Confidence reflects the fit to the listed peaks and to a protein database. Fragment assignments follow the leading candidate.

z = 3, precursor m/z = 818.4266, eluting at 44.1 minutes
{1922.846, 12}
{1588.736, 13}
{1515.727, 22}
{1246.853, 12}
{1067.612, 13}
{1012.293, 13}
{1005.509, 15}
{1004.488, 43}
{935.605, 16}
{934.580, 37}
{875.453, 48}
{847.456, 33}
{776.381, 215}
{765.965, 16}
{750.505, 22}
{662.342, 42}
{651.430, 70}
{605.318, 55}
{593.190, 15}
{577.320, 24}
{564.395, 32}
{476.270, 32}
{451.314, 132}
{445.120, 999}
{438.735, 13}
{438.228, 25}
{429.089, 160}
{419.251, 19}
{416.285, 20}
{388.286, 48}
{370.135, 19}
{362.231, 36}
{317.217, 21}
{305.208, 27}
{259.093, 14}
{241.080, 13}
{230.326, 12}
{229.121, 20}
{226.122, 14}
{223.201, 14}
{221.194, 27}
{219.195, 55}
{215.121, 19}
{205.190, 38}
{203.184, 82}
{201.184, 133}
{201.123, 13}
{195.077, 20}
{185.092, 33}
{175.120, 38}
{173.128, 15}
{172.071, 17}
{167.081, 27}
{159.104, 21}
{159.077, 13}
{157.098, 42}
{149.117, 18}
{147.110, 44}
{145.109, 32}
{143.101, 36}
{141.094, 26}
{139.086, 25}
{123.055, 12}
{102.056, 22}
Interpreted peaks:
451.31 y1+
564.40 y2+
651.43 y3+
750.51 y4+
934.58 y6+
362.23 b1+
419.25 b2+
476.27 b3+
605.32 b4+
662.34 b5+
776.38 b6+
875.45 b7+
1004.49 b8+
317.22 y3-H2O++
577.32 a4+
847.46 a7+
102.06 immonium E
305.21 cleaved tag
Best match: [+304.2054]-GGGEGNVEETGNNPSVSLK[+304.2054] - 0.99
Modifications: an iTRAQ 8-plex tag on the N-terminus and an iTRAQ 8-plex tag on K19 | Elemental formula: C88[13C]14H169N29[15N]2O38 | Theoretical neutral mass: 2452.2655 Da | Mass error: -3.1 ppm | Explained intensity: 28% | Bonds covered: 13 of 18 | From protein: Transcriptional regulator ATRX (Atrx, A0A8I6GFB1)

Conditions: Sample source (organism): Rattus rattus. Experimental condition: material: INS-1E insulinoma cells; strain: INS-1E. Proteins were proteolysed with trypsin. Tandem mass spectra were obtained on LTQ Orbitrap Velos by means of HCD fragmentation.